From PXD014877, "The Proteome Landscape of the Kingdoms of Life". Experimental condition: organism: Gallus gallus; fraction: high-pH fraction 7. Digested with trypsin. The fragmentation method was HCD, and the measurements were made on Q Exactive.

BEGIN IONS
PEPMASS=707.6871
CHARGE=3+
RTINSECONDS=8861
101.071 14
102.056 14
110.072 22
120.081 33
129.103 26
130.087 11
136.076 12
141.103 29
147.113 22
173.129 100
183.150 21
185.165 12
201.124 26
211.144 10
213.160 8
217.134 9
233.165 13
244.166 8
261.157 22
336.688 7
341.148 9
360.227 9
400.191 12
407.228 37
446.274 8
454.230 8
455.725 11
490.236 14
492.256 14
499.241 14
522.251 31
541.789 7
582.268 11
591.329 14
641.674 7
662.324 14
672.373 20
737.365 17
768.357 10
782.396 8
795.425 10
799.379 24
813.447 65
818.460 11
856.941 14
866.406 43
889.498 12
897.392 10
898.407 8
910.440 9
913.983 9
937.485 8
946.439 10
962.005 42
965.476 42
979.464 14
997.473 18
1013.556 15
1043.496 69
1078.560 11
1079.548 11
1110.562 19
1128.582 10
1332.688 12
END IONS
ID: K(+57.02)FFQEEVLPFHAEWEK (confidence 0.40); alternatively KFFQE(+57.02)EVLPFHAEWEK (confidence 0.25)
Assigned peaks (best match): imm. Q 101.071, imm. E 102.056, imm. H 110.072, imm. F 120.081, y1-H2O 129.103, y1-NH3 130.087, y1 147.113, y6^2+ 400.191, y8^2+ 522.251, int(PFHAE) 582.268, b5 737.365, y6 799.379, b6 866.406, a7 937.485, y7 946.439, b7 965.476, b15-NH3^2+ 979.464, y8 1043.496, b8 1078.560